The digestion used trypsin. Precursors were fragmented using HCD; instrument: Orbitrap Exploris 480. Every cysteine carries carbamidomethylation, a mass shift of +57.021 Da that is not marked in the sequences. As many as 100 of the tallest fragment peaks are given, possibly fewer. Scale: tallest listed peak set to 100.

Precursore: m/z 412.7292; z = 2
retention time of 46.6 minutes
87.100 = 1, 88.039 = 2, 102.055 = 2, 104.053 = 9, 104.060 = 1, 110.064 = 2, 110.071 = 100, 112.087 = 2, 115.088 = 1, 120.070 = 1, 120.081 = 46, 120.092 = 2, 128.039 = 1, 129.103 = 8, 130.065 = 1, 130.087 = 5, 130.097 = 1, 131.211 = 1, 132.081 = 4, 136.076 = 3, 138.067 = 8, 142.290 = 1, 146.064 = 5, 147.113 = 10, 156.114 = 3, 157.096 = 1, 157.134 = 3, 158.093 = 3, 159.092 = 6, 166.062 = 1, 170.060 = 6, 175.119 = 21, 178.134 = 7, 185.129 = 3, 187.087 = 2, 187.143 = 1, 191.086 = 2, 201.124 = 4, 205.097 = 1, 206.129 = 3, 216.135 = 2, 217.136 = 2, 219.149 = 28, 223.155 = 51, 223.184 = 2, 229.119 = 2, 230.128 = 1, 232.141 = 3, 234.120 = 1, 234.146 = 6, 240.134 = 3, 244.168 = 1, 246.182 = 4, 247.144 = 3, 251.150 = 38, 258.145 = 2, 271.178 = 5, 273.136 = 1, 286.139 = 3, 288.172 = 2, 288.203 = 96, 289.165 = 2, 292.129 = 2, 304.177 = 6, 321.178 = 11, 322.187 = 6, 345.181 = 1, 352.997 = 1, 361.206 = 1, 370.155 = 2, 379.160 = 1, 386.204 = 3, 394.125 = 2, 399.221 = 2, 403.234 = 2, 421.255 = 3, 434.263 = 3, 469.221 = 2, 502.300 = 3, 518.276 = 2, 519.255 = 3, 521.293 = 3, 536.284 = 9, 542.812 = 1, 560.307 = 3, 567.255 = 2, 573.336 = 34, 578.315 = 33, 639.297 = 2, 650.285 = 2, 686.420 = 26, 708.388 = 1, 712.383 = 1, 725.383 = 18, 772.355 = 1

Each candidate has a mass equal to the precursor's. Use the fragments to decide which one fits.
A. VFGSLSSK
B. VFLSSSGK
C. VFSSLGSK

A. b and y ion matches: 8 for A, 4 for B and 5 for C.

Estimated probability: 99%
Fragment ions: [(120.081, "F immonium"), (129.103, "y1-H2O"), (130.087, "y1-NH3"), (147.113, "y1"), (216.135, "y2-H2O"), (219.149, "a2"), (234.146, "y2"), (240.134, "internal GSL-H2O"), (247.144, "b2"), (258.145, "internal GSL"), (292.129, "internal FGS"), (321.178, "y3"), (434.263, "y4"), (521.293, "y5"), (560.307, "y6-H2O"), (578.315, "y6"), (725.383, "y7")]